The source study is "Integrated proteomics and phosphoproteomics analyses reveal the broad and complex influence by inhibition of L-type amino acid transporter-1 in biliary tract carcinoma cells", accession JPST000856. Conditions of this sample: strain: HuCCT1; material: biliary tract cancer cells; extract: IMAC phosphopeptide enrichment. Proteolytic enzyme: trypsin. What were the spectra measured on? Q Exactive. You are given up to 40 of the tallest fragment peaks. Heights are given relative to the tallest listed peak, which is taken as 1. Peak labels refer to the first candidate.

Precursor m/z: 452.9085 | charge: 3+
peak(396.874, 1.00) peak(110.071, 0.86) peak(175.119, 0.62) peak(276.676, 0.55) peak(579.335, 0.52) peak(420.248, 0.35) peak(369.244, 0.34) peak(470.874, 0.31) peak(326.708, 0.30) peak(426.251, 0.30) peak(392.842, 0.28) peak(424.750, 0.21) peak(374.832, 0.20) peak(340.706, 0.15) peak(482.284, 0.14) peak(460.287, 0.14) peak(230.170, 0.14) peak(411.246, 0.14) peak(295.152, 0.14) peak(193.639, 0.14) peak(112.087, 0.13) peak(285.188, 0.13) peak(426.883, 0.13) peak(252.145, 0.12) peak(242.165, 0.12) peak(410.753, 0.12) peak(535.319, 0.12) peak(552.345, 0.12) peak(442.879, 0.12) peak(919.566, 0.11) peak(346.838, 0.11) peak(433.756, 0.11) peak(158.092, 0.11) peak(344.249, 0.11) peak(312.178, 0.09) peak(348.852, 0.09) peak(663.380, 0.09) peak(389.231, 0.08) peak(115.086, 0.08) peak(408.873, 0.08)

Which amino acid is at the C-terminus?
It is arginine (R).

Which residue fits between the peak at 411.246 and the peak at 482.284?
The spacing of 71.038 matches alanine (A), whose residue mass is 71.037.

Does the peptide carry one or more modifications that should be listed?
Yes, a TMT 6/10/11-plex tag on the N-terminus and phosphorylation on S3.

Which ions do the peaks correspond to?
y1 (175.119), y2 (312.178), y3 (411.246), y4 (482.284), y5 (579.335), b1²⁺ (193.639), b2²⁺ (242.165), y1-NH3 (158.092), y2-NH3 (295.152), b3-H3PO4 (552.345), b3-H3PO4²⁺ (276.676), b4-H3PO4²⁺ (340.706), b5-H3PO4²⁺ (389.231), b6-H3PO4²⁺ (424.750), p-H3PO4³⁺ (420.248), immonium H (110.071), immonium R-NH3 (112.087), whole tag (230.170)

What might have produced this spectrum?
[+229.1629]-RPS[+79.9663]QPAVHR
Confidence: firm
Competing matches: -

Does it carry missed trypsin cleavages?
No missed sites.

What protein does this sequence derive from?
Elongator complex protein 6 (ELP6, Q0PNE2), residues 231 to 239.

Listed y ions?
y1, y2, y3, y4 and y5.